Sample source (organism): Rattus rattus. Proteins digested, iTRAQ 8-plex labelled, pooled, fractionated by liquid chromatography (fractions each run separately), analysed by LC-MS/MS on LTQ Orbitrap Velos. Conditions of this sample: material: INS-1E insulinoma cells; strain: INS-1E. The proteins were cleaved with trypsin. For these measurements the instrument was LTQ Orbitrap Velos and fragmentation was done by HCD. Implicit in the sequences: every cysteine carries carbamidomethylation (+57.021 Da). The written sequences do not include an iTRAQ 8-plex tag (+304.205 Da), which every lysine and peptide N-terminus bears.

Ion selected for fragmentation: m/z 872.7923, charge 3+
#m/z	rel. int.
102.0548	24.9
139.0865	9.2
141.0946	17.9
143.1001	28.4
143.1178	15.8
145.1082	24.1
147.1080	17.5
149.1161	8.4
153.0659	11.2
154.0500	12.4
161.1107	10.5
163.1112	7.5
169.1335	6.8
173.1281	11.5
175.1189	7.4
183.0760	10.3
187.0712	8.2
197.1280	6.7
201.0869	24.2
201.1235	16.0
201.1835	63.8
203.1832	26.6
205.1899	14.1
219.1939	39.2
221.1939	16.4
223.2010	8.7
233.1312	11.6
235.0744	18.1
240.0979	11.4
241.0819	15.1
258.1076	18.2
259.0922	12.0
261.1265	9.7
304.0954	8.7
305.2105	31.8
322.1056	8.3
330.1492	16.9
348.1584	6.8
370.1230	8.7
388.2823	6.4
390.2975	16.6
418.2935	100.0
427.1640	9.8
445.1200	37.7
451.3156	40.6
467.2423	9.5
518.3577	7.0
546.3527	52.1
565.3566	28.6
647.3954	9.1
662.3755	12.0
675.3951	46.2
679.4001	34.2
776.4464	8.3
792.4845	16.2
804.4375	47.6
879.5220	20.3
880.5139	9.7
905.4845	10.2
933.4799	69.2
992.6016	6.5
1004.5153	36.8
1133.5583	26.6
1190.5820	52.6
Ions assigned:
ion	m/z
y1 +K	451.3156
y2 +N	565.3566
y3 +N	679.4001
y4 +L	792.4845
y5 +S	879.5220
y6 +L	992.6016
b1 +I	418.2935
b2 +Q	546.3527
b3 +E	675.3951
b4 +E	804.4375
b5 +E	933.4799
b6 +A	1004.5153
b7 +E	1133.5583
b8 +G	1190.5820
y3-NH3	662.3755
a1	390.2975
a2	518.3577
a3	647.3954
a4	776.4464
a5	905.4845
internal IS-CO	173.1281
internal EA-H2O	183.0760
internal EG	187.0712
internal EA	201.0869
internal IS	201.1235
internal M[Oxidation]L-CO	233.1312
internal SM[Oxidation]	235.0744
internal QE-H2O	240.0979
internal EE-H2O	241.0819
internal QE	258.1076
internal EE	259.0922
internal M[Oxidation]L	261.1265
internal SSM[Oxidation]-H2O	304.0954
internal SSM[Oxidation]	322.1056
internal SM[Oxidation]L-H2O	330.1492
internal SM[Oxidation]L	348.1584
imm E	102.0548
intact tag	305.2105
y5 13C	880.5139
Best candidate: IQEEEAEGISSM[Oxidation]LSLNNK (99%)
Modifications: oxidation on M12; Calculated monoisotopic mass: 2615.3574 Da; Explained intensity: 68%; Bond coverage: 14 of 17; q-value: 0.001; Precursor neutral mass: 2615.355 Da